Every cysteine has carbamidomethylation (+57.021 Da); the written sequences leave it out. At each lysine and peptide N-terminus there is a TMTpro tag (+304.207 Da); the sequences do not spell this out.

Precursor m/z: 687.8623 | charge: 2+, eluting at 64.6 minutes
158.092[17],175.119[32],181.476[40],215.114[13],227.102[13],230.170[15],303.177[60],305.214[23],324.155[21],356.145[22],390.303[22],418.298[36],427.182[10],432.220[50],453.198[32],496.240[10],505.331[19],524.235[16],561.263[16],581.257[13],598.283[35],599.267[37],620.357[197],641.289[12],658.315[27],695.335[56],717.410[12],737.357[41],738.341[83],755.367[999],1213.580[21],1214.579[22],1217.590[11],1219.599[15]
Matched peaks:
158.09 → y1-NH3
175.12 → y1
215.11 → y2-NH3
227.10 → int. PE
303.18 → y3
305.21 → intact tag
324.16 → int. PPE
356.15 → int. PEE
390.30 → a1
418.30 → b1
427.18 → int. PEEA
432.22 → y4
453.20 → int. PPEE
505.33 → b2
524.24 → int. PPEEA
561.26 → y5
581.26 → int. PPEEAG
620.36 → b3
641.29 → y6-NH3
658.32 → y6
717.41 → b4
737.36 → y7-H2O
738.34 → y7-NH3
755.37 → y7
Call: LSDPPEEAGR 0.99
Mods: only the fixed ones
Elemental formula: C52[13C]7H96N14[15N]2O21
Mass error: -0.8 ppm
Matched intensity: 87%
Cleavages seen: 8 of 9
Protein: COX assembly mitochondrial protein 2 homolog (Cmc2, Q8K199)
Species: Mus musculus
Residues the ladder does not order: A8-G9

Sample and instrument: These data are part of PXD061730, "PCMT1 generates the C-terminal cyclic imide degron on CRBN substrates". Organisms in this study: Homo sapiens and Mus musculus. Experimental condition: run type: fraction series; material: hippocampus; tmt channels: wild type and Crbn knockout mice (4 each); fraction: 4. Cleaved with trypsin. The measurements used Orbitrap Eclipse as the mass spectrometer and HCD for fragmentation.